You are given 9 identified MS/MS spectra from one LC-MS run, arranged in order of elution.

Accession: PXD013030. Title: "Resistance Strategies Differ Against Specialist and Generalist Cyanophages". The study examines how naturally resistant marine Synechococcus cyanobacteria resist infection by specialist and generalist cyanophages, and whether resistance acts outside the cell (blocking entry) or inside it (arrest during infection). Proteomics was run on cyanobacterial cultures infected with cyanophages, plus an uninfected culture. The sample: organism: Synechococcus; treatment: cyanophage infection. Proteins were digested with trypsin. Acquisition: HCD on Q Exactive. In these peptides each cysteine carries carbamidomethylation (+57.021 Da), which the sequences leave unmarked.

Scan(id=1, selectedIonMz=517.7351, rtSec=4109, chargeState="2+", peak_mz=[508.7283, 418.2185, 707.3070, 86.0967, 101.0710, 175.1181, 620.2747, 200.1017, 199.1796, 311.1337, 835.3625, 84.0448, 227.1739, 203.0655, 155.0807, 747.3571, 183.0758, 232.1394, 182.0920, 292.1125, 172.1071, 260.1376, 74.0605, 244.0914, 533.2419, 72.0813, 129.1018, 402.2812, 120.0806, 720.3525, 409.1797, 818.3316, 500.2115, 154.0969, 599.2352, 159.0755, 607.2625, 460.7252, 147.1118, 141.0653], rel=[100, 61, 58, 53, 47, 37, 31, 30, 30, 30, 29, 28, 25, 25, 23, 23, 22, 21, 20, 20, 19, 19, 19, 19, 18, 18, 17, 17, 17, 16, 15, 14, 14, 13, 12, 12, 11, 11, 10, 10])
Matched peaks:
84.0448,Imm-Q-NH3
101.0710,a1
172.1071,a2
175.1181,y1
182.0920,b2-H2O
183.0758,b2-NH3
200.1017,b2
203.0655,int(SD)
232.1394,y2
311.1337,b3-NH3
409.1797,y7-H2O^2
418.2185,y3
508.7283,prec-H2O^2
533.2419,y4
599.2352,b6-H2O
620.2747,y5
707.3070,y6
818.3316,y7-NH3
835.3625,y7
First choice: QAQSSDWGR (prob. 0.99)
Calculated mass: 1033.4577 Da; Measured neutral mass: 1033.456 Da; Order not fixed by the main ion series: Q1-A2

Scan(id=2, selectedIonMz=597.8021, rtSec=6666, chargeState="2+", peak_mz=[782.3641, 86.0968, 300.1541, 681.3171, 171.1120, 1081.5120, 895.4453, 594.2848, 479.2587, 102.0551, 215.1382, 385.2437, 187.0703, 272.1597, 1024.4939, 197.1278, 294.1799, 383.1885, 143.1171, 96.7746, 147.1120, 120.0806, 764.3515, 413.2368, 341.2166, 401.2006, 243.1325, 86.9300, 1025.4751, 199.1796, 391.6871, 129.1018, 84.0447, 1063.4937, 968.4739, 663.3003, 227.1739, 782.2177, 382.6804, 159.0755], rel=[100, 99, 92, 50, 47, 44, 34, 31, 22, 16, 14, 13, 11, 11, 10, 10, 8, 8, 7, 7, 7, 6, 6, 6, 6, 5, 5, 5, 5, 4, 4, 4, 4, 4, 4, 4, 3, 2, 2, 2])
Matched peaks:
84.0447,Imm-E-H2O
86.0968,Imm-L/I
102.0551,Imm-E
120.0806,Imm-F
129.1018,y1-H2O
143.1171,a2
147.1120,y1
159.0755,int(GE-CO)
171.1120,b2
187.0703,int(GE)
197.1278,int(IT-H2O)
215.1382,int(IT)
243.1325,int(EI)
272.1597,a3
294.1799,y2
300.1541,b3
382.6804,y7-H2O^2
385.2437,a4
391.6871,y7^2
401.2006,int(GEIT)
413.2368,b4
479.2587,y4
594.2848,y5
663.3003,y6-H2O
681.3171,y6
764.3515,y7-H2O
782.3641,y7
895.4453,y8
1024.4939,y9
1063.4937,y10-H2O
1081.5120,y10
First choice: IGEITSDGQFK (prob. 0.99)
Calculated mass: 1193.5928 Da; Measured neutral mass: 1193.590 Da; Order not fixed by the main ion series: G8-Q9

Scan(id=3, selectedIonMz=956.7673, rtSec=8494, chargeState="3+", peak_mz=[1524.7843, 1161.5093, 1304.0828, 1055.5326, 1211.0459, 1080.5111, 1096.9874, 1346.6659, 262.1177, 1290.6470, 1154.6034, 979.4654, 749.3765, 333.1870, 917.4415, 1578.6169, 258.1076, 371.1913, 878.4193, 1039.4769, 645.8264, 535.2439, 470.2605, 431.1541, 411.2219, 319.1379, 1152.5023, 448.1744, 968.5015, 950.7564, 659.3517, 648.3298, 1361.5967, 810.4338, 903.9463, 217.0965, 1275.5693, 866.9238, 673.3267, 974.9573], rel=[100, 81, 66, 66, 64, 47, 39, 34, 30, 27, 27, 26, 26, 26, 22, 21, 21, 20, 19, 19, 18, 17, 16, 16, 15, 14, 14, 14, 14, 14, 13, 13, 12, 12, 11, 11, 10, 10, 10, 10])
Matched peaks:
262.1177,b2
319.1379,b3
333.1870,y3
431.1541,b4-NH3
535.2439,y5
645.8264,y12^2
648.3298,y6
749.3765,y7
878.4193,y8
917.4415,y16^2
950.7564,prec-H2O^3
974.9573,y17^2
979.4654,y9
1039.4769,y18^2
1080.5111,y10
1096.9874,y19^2
1152.5023,y20-H2O^2
1161.5093,y20^2
1275.5693,y22^2
1290.6470,y12
1304.0828,y23^2
1578.6169,b13
First choice: FNGEVEDEDEREEPITTETLSDGTR (prob. 0.90)
Calculated mass: 2867.2581 Da; Measured neutral mass: 2867.280 Da; Order not fixed by the main ion series: F1-N2, E4-V5, E10-E13, P14-I15, S21-D22, G23-R25

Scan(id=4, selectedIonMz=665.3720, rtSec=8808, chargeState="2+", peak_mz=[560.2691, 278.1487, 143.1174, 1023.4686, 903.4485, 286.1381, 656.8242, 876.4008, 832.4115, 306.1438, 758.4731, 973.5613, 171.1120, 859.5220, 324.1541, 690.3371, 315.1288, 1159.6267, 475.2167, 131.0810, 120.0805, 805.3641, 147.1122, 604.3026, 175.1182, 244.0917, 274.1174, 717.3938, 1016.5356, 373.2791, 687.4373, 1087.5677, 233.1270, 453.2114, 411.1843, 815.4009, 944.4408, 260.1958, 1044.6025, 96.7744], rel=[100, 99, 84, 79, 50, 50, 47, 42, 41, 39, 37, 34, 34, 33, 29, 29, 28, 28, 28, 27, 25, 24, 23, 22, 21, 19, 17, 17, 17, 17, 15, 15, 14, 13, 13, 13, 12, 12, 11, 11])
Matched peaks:
143.1174,a2
147.1122,y1
171.1120,b2
260.1958,y2
286.1381,b3
373.2791,y3
453.2114,b5-H2O
687.4373,y6
758.4731,y7
859.5220,y8
973.5613,y9
1044.6025,y10
1159.6267,y11
First choice: GIDANTANSILIK (prob. 0.99)
Calculated mass: 1328.7300 Da; Measured neutral mass: 1328.729 Da; Order not fixed by the main ion series: G1-I2, N8-I10
Probably mixed in: QDALADLTAEGAR (2+, m/z 665.83): y1 175.1182, b2 244.0917, b3 315.1288, y6 604.3026, y8 832.4115, y9 903.4485, y10 1016.5356, y11 1087.5677

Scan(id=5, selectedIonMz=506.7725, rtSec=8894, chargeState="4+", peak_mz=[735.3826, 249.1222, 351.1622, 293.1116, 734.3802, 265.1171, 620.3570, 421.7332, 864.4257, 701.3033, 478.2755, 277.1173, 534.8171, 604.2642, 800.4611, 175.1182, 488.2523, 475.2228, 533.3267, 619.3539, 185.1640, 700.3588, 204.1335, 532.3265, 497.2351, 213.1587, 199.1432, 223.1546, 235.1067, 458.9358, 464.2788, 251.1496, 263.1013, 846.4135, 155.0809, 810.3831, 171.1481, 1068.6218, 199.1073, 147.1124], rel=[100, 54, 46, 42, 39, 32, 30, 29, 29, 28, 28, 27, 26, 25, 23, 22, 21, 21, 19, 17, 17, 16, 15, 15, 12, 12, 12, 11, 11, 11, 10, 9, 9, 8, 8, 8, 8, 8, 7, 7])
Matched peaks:
175.1182,y1
223.1546,a2
251.1496,b2
351.1622,y6^2
421.7332,b8^2
475.2228,y4
478.2755,b4
534.8171,b10^2
604.2642,y5
1068.6218,b10
First choice: HILNLGHGILPGTPEENGR (prob. 0.90)
Calculated mass: 2023.0599 Da; Measured neutral mass: 2023.061 Da; Order not fixed by the main ion series: H1-I2, L3-N4, L5-G8, P11-T13, E16-G18

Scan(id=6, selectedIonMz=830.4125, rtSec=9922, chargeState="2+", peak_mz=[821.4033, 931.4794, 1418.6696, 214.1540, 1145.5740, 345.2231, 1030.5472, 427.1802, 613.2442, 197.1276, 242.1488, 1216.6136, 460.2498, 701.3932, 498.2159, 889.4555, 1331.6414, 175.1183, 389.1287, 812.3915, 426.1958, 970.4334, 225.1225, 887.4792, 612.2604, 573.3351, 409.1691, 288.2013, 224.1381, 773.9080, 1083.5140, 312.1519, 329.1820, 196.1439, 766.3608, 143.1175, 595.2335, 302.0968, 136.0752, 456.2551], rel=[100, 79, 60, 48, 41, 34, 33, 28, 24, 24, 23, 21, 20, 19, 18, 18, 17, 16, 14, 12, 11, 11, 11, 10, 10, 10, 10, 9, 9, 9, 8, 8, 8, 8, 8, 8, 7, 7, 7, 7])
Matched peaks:
175.1183,y1
214.1540,a2
224.1381,b2-H2O
225.1225,b2-NH3
242.1488,b2
288.2013,y2
302.0968,int(DAD)
312.1519,b3-NH3
329.1820,b3
345.2231,y3
389.1287,int(SDAD)
426.1958,b4-H2O
427.1802,b4-NH3
460.2498,y4
498.2159,b5-NH3
573.3351,y5
612.2604,b6-H2O
613.2442,b6-NH3
701.3932,y6
821.4033,prec-H2O^2
931.4794,y8
1030.5472,y9
1145.5740,y10
1216.6136,y11
1331.6414,y12
1418.6696,y13
First choice: QLSDADVTEQIDGLR (prob. 0.99)
Calculated mass: 1658.8111 Da; Measured neutral mass: 1658.810 Da; Order not fixed by the main ion series: Q1-L2, T8-E9

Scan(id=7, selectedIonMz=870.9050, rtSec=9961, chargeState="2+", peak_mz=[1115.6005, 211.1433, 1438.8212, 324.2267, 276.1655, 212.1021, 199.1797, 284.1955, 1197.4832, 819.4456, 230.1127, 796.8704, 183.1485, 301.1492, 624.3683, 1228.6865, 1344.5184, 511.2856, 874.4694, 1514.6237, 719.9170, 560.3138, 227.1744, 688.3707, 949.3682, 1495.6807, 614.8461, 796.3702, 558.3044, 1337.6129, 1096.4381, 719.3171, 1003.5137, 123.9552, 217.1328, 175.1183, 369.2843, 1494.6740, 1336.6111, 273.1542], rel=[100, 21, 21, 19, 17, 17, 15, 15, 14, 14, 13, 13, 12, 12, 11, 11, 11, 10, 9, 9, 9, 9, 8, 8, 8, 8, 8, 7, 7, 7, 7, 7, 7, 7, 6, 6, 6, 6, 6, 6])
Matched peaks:
199.1797,a2
227.1744,b2
284.1955,b3
719.3171,y7
949.3682,y9
1096.4381,y10
1197.4832,y11
1344.5184,y12
1514.6237,y14
First choice: IIGIM(ox)TFDDGGEVDDK (prob. 0.90)
Calculated mass: 1739.7924 Da; Measured neutral mass: 1739.795 Da; Order not fixed by the main ion series: G10-K16

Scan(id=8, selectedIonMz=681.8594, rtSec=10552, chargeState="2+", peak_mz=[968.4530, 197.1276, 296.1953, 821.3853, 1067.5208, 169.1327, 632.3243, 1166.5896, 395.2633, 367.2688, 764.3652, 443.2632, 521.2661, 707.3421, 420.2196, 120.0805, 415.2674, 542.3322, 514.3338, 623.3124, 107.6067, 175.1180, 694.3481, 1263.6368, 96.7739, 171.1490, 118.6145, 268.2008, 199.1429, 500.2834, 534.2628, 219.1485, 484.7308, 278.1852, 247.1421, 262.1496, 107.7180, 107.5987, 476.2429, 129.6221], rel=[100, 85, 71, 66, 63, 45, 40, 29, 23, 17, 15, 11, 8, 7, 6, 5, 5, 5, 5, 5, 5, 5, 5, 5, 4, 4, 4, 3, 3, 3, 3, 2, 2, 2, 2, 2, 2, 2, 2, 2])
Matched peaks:
120.0805,Imm-F
169.1327,a2
171.1490,int(VV-CO)
175.1180,y1
197.1276,b2
199.1429,int(VV)
219.1485,int(VF-CO)
247.1421,int(VF)
262.1496,y2
268.2008,a3
278.1852,b3-H2O
296.1953,b3
367.2688,a4
395.2633,b4
420.2196,y4
443.2632,int(PVVF)
484.7308,y9^2
500.2834,int(PVVFG)
514.3338,a5
521.2661,y5
534.2628,y10^2
542.3322,b5
632.3243,y12^2
707.3421,y6
764.3652,y7
821.3853,y8
968.4530,y9
1067.5208,y10
1166.5896,y11
1263.6368,y12
First choice: VPVVFGGWTSASR (prob. 0.99)
Calculated mass: 1361.7092 Da; Measured neutral mass: 1361.704 Da; Order not fixed by the main ion series: S10-A11

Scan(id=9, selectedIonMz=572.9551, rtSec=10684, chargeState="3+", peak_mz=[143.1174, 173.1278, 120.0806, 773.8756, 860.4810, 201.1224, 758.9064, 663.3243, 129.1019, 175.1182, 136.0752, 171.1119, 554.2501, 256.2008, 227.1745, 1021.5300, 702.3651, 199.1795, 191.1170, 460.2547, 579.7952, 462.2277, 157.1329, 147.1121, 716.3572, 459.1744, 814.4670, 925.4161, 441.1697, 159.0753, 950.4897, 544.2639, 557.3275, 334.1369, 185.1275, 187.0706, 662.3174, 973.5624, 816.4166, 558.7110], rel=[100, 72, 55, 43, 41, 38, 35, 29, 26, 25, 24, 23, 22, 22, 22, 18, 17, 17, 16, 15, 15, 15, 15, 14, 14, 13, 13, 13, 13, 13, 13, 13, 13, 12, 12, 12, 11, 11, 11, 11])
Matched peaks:
120.0806,Imm-F
143.1174,a2
171.1119,b2
175.1182,y1
462.2277,y4
579.7952,y10^2
716.3572,y13^2
773.8756,y14^2
950.4897,y8
1021.5300,y9
First choice: AVDSSVHAFLEVTADR (prob. 0.90)
Calculated mass: 1715.8479 Da; Measured neutral mass: 1715.843 Da; Order not fixed by the main ion series: A1-V2, S4-V6, F9-V12, T13-D15